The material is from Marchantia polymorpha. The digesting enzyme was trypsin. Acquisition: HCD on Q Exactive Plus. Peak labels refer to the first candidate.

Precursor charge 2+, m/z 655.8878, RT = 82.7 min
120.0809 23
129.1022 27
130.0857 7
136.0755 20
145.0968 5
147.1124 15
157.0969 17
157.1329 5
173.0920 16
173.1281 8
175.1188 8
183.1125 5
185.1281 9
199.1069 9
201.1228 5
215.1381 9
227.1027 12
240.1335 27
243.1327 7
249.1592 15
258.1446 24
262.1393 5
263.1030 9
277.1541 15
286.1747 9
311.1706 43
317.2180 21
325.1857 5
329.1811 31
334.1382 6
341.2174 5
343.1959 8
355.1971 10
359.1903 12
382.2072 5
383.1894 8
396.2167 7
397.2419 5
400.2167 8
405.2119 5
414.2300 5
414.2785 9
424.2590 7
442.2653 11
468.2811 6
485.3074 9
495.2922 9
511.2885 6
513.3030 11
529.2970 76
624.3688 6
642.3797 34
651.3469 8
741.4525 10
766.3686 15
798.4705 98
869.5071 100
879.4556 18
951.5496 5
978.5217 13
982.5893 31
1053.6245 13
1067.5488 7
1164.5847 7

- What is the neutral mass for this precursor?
  The m/z less the proton mass (1.00728), all multiplied by 2, is 1309.761 Da.

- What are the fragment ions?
    869.5071 y9
  798.4705 y8
  529.2970 y5
  311.1706 b4-H2O
  642.3797 y6
  982.5893 y10
  329.1811 b4
  129.1022 a2
  240.1335 b3-H2O
  258.1446 b3
  317.2180 y3
  157.0969 b2
  173.0920 internal TA
  147.1124 y1
  1053.6245 y11
  442.2653 b5
  513.3030 b6
  741.4525 y7
  185.1281 internal AL
  485.3074 a6
  286.1747 internal TAL
  495.2922 b6-H2O
  383.1894 internal LPDG
  173.1281 internal VT-CO
  130.0857 y1-NH3
  424.2590 b5-H2O
  624.3688 y6-H2O
  511.2885 y5-H2O
  157.1329 internal AL-CO
  201.1228 internal VT
  145.0968 internal TA-CO
  414.2300 y4-H2O
  341.2174 internal LAGV
  183.1125 internal VT-H2O

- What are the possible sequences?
  GVTALAGVLPDGIK
Match probability: 99%

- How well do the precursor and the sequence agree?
  The m/z calculates to 655.8876, so the error is +0.4 ppm.

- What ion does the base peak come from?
  It is y9 at m/z 869.5071: the last 9 residues (AGVLPDGIK), charge 1+.